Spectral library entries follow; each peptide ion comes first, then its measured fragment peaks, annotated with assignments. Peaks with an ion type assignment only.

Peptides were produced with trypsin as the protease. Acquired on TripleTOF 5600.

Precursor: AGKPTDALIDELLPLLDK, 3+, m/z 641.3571
(70.067; 7) <Imm-P>
(86.099; 100) <Imm-L/I>
(227.171; 7) <LI internal>
(229.115; 8) <ID internal>
(245.079; 16) <DE internal>
(262.143; 10) <y2>
(324.232; 9) <LLP internal>
(375.227; 7) <y3>
(439.261; 11) <PLLD internal>
(488.315; 9) <y4>
(585.359; 47) <y5>
(698.454; 27) <y6>
(754.397; 35) <b8>
(811.542; 17) <y7>
(867.502; 10) <b9>
(940.550; 12) <y8>
(982.494; 15) <b10>
(1055.582; 14) <y9>
(1111.563; 10) <b11>
(1168.665; 12) <y10>
Est. probability: 0.99

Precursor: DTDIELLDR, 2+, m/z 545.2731
(86.095; 15) <Imm-L/I>
(175.115; 11) <y1>
(189.083; 26) <a2>
(199.076; 6) <b2-H2O>
(217.079; 25) <b2>
(229.118; 5) <DI internal>
(290.144; 8) <y2>
(314.100; 33) <b3-H2O>
(332.111; 34) <b3>
(358.162; 5) <DIE internal>
(403.235; 15) <y3>
(516.315; 45) <y4>
(574.226; 4) <b5>
(627.334; 7) <y5-H2O>
(645.354; 100) <y5>
(758.440; 41) <y6>
(873.471; 36) <y7>
Est. probability: 0.99

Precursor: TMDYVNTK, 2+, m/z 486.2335
(72.082; 4) <Imm-V>
(74.061; 9) <a1>
(147.108; 4) <y1>
(205.097; 33) <a2>
(233.093; 14) <b2>
(248.159; 3) <y2>
(279.094; 7) <DY internal>
(348.121; 7) <b3>
(362.205; 14) <y3>
(461.262; 8) <y4>
(624.337; 12) <y5>
(739.368; 100) <y6>
(870.379; 6) <y7>
Est. probability: 0.99